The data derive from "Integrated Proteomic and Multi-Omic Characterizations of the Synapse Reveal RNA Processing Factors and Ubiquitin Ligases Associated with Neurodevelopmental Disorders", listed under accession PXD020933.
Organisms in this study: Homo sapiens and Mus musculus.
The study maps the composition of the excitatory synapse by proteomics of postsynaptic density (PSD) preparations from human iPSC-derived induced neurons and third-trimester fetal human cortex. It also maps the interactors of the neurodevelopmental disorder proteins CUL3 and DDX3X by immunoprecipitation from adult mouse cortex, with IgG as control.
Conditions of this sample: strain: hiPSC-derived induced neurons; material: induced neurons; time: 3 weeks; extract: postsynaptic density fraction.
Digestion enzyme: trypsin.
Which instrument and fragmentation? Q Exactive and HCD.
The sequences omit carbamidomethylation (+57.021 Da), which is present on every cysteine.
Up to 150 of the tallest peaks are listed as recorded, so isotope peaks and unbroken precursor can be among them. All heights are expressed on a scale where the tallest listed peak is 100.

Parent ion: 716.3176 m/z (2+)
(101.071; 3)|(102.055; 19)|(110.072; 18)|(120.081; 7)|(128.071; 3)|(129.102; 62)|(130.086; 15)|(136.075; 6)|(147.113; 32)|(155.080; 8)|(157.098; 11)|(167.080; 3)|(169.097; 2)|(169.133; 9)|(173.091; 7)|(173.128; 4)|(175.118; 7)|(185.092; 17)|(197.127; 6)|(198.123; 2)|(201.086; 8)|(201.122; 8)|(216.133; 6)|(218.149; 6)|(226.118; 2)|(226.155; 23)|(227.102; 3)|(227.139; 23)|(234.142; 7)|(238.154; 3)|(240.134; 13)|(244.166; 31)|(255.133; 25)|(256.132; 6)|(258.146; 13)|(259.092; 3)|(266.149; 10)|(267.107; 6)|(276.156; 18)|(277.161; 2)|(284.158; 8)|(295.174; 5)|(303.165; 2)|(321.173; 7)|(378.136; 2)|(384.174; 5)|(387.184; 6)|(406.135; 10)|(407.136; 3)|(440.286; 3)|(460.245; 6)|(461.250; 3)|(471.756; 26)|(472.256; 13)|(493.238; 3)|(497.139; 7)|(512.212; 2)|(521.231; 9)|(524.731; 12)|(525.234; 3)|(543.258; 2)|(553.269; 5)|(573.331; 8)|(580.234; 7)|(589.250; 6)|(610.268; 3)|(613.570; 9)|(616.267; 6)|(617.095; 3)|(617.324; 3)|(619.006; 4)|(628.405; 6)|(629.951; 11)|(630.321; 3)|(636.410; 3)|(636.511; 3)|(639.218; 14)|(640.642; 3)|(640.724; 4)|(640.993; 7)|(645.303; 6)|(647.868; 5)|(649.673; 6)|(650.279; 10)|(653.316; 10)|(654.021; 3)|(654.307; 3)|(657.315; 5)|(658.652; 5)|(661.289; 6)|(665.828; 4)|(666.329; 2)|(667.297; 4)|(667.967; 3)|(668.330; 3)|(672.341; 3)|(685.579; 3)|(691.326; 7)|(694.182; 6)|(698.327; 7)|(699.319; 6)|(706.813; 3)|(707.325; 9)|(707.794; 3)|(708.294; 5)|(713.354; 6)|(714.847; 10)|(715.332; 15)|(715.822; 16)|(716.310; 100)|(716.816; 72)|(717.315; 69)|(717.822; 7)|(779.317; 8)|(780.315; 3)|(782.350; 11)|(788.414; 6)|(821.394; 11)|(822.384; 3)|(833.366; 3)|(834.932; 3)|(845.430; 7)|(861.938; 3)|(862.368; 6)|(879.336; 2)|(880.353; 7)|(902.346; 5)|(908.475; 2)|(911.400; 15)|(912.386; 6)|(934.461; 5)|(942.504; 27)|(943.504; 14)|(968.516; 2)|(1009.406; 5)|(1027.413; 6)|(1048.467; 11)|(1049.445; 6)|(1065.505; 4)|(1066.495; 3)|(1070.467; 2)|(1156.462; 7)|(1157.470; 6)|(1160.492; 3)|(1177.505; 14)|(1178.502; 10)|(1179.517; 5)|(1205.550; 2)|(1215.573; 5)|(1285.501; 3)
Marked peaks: 147.113: y1 +K; 276.156: y2 +E; 653.316: y5 +TFE; 782.350: y6 +E; 911.400: y7 +E; 1048.467: y8 +H; 524.731: y8++; 1177.505: y9 +E; 589.250: y9++; 255.133: b2 +(+26)-VE; 384.174: b3 +E; 521.231: b4 +H; 650.279: b5 +E; 779.317: b6 +E; 880.353: b7 +T; 1027.413: b8 +F; 1156.462: b9 +E; 1285.501: b10 +E; 129.102: y1-H2O; 130.086: y1-NH3; 258.146: y2-H2O; 387.184: y3-H2O; 1160.492: y9-NH3; 862.368: b7-H2O; 1009.406: b8-H2O; 227.139: a2; 493.238: a4; 707.325: p-H2O++; 707.794: p-NH3++; 716.310: p++; 102.055: immonium E; 110.072: immonium H; 120.081: immonium F; 277.161: y2 isotope; 525.234: y8++ isotope; 708.294: p-NH3++ isotope; 716.816: p++ isotope; 717.315: p++ 2nd isotope; 717.822: p++ 3rd isotope; 780.315: b6 isotope; 1157.470: b9 isotope; 1178.502: y9 isotope
Proposed peptide: (+26)-VEEHEETFEEK, probability 0.80